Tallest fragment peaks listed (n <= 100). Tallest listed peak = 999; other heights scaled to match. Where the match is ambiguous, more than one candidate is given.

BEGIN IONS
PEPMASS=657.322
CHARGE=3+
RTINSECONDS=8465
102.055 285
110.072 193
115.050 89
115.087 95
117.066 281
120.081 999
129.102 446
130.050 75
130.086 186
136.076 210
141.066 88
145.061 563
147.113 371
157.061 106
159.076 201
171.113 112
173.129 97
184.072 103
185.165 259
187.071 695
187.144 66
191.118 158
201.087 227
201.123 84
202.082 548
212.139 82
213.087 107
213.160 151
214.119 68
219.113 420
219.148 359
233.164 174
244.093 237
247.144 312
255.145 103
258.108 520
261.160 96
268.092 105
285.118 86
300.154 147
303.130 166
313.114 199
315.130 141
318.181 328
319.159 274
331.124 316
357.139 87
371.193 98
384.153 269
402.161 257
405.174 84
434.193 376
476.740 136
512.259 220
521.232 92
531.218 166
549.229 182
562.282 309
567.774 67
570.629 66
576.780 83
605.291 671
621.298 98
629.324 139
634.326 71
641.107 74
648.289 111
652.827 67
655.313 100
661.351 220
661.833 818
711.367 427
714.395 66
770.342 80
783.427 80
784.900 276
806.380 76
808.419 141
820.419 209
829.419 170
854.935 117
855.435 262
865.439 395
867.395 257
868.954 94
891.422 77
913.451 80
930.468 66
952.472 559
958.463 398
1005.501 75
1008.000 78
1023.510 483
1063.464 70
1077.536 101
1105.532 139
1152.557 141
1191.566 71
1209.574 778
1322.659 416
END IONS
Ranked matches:
- SGGEAFVLGEASGFVKDGDK (confidence 0.99)
Calculated monoisotopic mass: 1968.9429 Da; Precursor neutral mass: 1968.944 Da; Order not fixed by the main ion series: S1-G2, K16-D17, G18-D19
Annotated peaks: {"y(1) +K": 147.113, "y(3) +GD": 319.159, "y(5) +KD": 562.282, "y(6) +V": 661.351, "y(7) +F": 808.419, "y(8) +G": 865.439, "y(9) +S": 952.472, "y(9) 2+": 476.740, "y(10) +A": 1023.510, "y(10) 2+": 512.259, "y(11) +E": 1152.557, "y(11) 2+": 576.780, "y(12) +G": 1209.574, "y(12) 2+": 605.291, "y(13) +L": 1322.659, "y(13) 2+": 661.833, "y(14) 2+ +V": 711.367, "y(15) 2+ +F": 784.900, "y(16) 2+ +A": 820.419, "y(18) 2+ +GE": 913.451, "b(2) +SG": 145.061, "b(3) +G": 202.082, "b(4) +E": 331.124, "b(5) +A": 402.161, "b(6) +F": 549.229, "y(1)-H2O": 129.102, "y(1)-NH3": 130.086, "y(10)-H2O": 1005.501, "y(11)-H2O 2+": 567.774, "y(12)-H2O": 1191.566, "y(13)-H2O 2+": 652.827, "b(3)-H2O": 184.072, "b(4)-H2O": 313.114, "b(5)-H2O": 384.153, "b(6)-H2O": 531.218, "a(2)": 117.066, "a(4)": 303.130, "a(6)": 521.232, "internal-GG": 115.050, "internal-AS-H2O": 141.066, "internal-AS": 159.076, "internal-LG": 171.113, "internal-VL-CO": 185.165, "internal-GE": 187.071, "internal-AF-CO": 191.118, "internal-EA": 201.087, "internal-VL": 213.160, "internal-AF": 219.113, "internal-FV-CO": 219.148, "internal-GGE": 244.093, "internal-FV": 247.144, "internal-GEA": 258.108, "internal-LGE": 300.154, "internal-GGEA": 315.130, "internal-AFV": 318.181, "internal-LGEA": 371.193, "internal-GEAF": 405.174, "imm. E": 102.055, "imm. F": 120.081}

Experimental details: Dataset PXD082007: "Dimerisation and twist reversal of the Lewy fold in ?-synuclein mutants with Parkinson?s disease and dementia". Source organism: Homo sapiens. Proteins were digested with trypsin. Fragmentation mode: HCD.